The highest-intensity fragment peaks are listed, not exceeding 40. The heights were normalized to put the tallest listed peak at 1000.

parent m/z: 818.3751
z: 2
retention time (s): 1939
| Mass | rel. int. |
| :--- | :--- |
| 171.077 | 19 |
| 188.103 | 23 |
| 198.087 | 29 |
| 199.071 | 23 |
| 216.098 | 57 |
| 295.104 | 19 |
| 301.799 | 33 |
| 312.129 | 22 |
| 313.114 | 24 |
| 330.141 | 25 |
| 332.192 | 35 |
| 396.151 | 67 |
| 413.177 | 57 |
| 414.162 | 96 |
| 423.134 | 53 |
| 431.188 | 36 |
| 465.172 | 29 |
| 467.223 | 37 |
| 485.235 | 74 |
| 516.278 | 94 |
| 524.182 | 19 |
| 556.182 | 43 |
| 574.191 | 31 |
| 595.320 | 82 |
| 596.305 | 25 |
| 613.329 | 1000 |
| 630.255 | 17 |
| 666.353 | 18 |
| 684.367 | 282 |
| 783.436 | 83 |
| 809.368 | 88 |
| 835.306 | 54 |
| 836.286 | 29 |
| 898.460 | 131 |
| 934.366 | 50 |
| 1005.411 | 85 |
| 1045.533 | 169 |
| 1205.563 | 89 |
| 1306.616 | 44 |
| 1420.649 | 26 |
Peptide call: QSNTC[Carbamidomethyl]FDVAPPSGQK
Assignment confidence: 99%
Calculated mass: 1634.7359 Da
Error: -0.1 ppm
Backbone bonds with an ion: 10 of 14
Protein's organism: Sordaria macrospora
Precursor neutral mass: 1634.736 Da
Labelled peaks: 188.10 = a_2; 198.09 = b_2-H2O; 199.07 = b_2-NH3; 216.10 = b_2; 312.13 = b_3-H2O; 313.11 = b_3-NH3; 330.14 = b_3; 332.19 = y_3; 413.18 = b_4-H2O; 414.16 = b_4-NH3; 423.13 = int C[Carbamidomethyl]FD; 431.19 = b_4; 467.22 = int PPSGQ; 516.28 = y_5; 524.18 = int TC[Carbamidomethyl]FD; 574.19 = b_5-NH3; 595.32 = y_6-H2O; 596.31 = y_6-NH3; 613.33 = y_6; 666.35 = y_7-H2O; 684.37 = y_7; 783.44 = y_8; 809.37 = parent-H2O++; 835.31 = b_7-H2O; 836.29 = b_7-NH3; 898.46 = y_9; 934.37 = b_8-H2O; 1005.41 = b_9-H2O; 1045.53 = y_10; 1205.56 = y_11; 1306.62 = y_12; 1420.65 = y_13

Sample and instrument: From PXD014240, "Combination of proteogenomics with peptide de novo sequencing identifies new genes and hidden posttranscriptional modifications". The sample originates from Sordaria macrospora. Conditions of this sample: strain: R19027 (wild type); genotype: wild type; genome: PRJNA391581; material: mycelium; time: 7 days; medium: BMM liquid medium; method: trypsin digestion, pH 8. Protease used: trypsin.